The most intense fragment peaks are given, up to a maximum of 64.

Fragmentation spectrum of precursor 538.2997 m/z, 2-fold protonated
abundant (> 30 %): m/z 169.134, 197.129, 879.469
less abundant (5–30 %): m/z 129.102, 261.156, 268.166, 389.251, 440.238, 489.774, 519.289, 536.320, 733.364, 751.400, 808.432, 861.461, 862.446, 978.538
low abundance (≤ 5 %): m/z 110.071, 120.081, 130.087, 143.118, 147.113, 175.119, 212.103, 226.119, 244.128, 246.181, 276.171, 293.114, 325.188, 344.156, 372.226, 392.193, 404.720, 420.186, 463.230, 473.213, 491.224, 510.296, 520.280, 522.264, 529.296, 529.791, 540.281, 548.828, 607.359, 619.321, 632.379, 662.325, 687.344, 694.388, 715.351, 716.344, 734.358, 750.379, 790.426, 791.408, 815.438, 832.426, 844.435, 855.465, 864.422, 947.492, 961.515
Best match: PVAGGSAFKNK (prob. 99%)
PTMs: none
Mass error: +2.5 ppm
Bond coverage: 10 of 10
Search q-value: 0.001
Protein match: Elongation factor G (fusA, B2UMU2)
Location: 278-288
Order taken from the database: none
Assigned peaks: 120.081 = immonium F, 129.102 = y1-18, 130.087 = y1-17, 147.113 = y1, 169.134 = a2, 197.129 = b2, 244.128 = y2-17, 261.156 = y2, 268.166 = b3, 276.171 = int(FK), 325.188 = b4, 372.226 = y3-17, 389.251 = y3, 404.720 = y8^2, 440.238 = y9^2, 489.774 = y10^2, 519.289 = y4-17, 522.264 = b7-18, 529.296 = prec-18^2, 529.791 = prec-17^2, 536.320 = y4, 540.281 = b7, 607.359 = y5, 687.344 = b8, 694.388 = y6, 790.426 = y8-18, 791.408 = y8-17, 808.432 = y8, 815.438 = b9, 861.461 = y9-18, 862.446 = y9-17, 879.469 = y9, 961.515 = y10-17, 978.538 = y10

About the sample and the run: The origin of the sample is Akkermansia muciniphila ATCC BAA-835. Conditions of this sample: strain: MucT (ATCC BAA-835); material: cells; medium: basal medium; treatment: vehicle control; time: 21 h. The sample was digested using trypsin. Instrument used: Orbitrap Exploris 480. Fragmentation used: HCD.